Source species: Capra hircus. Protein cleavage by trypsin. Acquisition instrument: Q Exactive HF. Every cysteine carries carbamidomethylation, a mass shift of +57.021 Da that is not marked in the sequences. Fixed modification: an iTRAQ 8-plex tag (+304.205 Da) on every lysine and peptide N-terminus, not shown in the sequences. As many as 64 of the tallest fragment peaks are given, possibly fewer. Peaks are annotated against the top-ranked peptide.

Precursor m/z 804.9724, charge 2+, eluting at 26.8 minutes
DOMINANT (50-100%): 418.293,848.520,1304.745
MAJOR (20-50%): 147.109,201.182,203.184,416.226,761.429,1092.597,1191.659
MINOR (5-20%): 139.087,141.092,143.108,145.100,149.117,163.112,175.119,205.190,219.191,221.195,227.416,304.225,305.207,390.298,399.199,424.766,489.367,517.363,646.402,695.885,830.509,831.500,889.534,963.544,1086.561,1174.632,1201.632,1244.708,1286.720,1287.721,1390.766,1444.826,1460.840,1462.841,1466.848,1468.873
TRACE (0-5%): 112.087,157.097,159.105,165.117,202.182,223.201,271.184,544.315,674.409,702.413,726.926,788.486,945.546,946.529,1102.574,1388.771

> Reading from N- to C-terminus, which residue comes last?
That is arginine (R).

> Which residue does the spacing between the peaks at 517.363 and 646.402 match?
Observed 129.039, residue mass 129.043, matched to glutamate (E).

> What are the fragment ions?
mz,ion
175.119,y1 +R
416.226,y4 +PGS
848.520,y5 +K
424.766,y5++
963.544,y6 +D
1092.597,y7 +E
1191.659,y8 +V
418.293,b1 +L
517.363,b2 +V
646.402,b3 +E
761.429,b4 +D
674.409,b7++ +KPG
399.199,y4-NH3
830.509,y5-H2O
831.500,y5-NH3
945.546,y6-H2O
946.529,y6-NH3
1174.632,y8-NH3
390.298,a1
489.367,a2
112.087,imm R-NH3

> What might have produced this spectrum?
1. LVEDKPGSR 0.99

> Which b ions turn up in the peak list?
b1, b2, b3, b4 and b7.

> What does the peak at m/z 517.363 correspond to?
The annotation at m/z 517.363 is b2, which stands for the first 2 residues (LV), charge 1+.

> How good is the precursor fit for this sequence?
Theoretical m/z 804.9801; mass error -9.6 ppm.